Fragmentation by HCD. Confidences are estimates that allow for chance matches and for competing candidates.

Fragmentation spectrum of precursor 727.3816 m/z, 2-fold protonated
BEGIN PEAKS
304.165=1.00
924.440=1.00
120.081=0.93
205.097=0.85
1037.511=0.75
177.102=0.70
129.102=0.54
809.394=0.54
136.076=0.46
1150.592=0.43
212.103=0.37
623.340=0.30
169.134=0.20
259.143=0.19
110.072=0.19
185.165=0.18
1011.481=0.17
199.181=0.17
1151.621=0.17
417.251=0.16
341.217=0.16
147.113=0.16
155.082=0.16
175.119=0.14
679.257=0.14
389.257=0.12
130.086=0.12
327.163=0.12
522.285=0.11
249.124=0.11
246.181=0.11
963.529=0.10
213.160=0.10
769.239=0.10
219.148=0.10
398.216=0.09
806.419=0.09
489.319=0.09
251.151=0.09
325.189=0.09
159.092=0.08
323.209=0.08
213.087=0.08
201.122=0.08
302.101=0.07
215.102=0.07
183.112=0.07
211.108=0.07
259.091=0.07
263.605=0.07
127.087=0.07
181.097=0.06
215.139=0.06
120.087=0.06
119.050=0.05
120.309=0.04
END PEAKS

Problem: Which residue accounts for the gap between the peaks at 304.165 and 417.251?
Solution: The interval measures 113.086 and matches leucine or isoleucine (L/I), residue mass 113.084.

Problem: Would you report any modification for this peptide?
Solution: None to report.

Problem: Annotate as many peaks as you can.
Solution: F immonium = 120.08, y(1)-H2O = 129.10, y(1)-NH3 = 130.09, y(1) = 147.11, a(2) = 177.10, VL-CO internal = 185.17, b(2) = 205.10, VL internal = 213.16, y(2) = 246.18, TF internal = 249.12, b(3) = 304.17, a(4) = 389.26, b(4) = 417.25, y(4) = 522.29, y(5) = 623.34, y(7) = 809.39, y(8) = 924.44, y(9) = 1037.51, y(10) = 1150.59

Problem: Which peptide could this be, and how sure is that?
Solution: GFVLLDGETFEVK, 99%

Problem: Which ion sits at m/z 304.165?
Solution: At m/z 304.165 the ion is b(3), which denotes the first 3 residues (GFV), charge 1+.

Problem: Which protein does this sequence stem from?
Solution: Methanethiol oxidase (SELENBP1, Q13228), residues 162 to 174.

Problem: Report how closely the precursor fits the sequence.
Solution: That is an error of -1.0 ppm, since the calculated m/z is 727.3823.

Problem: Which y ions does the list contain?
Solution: y1, y2, y4, y5, y7, y8, y9 and y10.